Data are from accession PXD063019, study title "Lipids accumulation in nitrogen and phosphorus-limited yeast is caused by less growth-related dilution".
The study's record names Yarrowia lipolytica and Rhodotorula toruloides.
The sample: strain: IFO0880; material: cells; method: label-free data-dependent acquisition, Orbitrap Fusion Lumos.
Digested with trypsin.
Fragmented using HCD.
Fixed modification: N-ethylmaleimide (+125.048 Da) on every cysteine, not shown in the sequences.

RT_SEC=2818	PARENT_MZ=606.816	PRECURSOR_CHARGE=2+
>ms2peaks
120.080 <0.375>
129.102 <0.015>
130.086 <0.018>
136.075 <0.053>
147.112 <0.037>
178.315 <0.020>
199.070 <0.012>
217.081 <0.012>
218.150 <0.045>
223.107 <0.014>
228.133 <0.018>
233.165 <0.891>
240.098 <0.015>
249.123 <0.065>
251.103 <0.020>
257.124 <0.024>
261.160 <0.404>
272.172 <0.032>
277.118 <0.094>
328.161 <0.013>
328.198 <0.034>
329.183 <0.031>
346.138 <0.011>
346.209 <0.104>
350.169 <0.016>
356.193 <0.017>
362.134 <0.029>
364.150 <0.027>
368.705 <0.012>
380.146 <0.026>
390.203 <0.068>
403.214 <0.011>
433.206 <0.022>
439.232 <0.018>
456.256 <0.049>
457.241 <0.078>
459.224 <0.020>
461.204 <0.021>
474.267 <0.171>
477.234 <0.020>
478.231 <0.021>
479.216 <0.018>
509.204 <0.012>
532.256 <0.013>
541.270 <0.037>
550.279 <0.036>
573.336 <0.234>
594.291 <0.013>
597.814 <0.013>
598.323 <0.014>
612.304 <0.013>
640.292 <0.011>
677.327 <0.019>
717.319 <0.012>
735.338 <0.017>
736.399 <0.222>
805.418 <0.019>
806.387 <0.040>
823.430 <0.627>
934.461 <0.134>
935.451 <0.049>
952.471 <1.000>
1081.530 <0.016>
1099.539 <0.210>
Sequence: LFESYVQQAK
Match confidence: secure, 99%
Molecular formula: C56H85N13O17
Share of listed intensity explained: 95%
Bond coverage: 9 of 9
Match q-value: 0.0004
Marked peaks: 120.080 = F immonium, 129.102 = y1-H2O, 130.086 = y1-NH3, 136.075 = Y immonium, 147.112 = y1, 199.070 = internal ES-H2O, 217.081 = internal ES, 218.150 = y2, 223.107 = internal SY-CO, 228.133 = internal VQ, 233.165 = a2, 249.123 = internal FE-CO, 251.103 = internal SY, 257.124 = internal QQ, 261.160 = b2, 277.118 = internal FE, 328.161 = internal QQA, 328.198 = y3-H2O, 329.183 = y3-NH3, 346.138 = internal FES-H2O, 346.209 = y3, 350.169 = internal SYV, 356.193 = internal VQQ, 362.134 = internal ESY-H2O, 364.150 = internal FES, 368.705 = y6++, 380.146 = internal ESY, 390.203 = b3, 403.214 = y7-H2O++, 456.256 = y4-H2O, 457.241 = y4-NH3, 459.224 = b4-H2O, 474.267 = y4, 477.234 = b4, 478.231 = internal SYVQ, 479.216 = internal ESYV, 541.270 = y9-H2O++, 550.279 = y9++, 573.336 = y5, 597.814 = prec-H2O++, 612.304 = a5, 640.292 = b5, 736.399 = y6, 805.418 = y7-H2O, 823.430 = y7, 934.461 = y8-H2O, 935.451 = y8-NH3, 952.471 = y8, 1081.530 = y9-H2O, 1099.539 = y9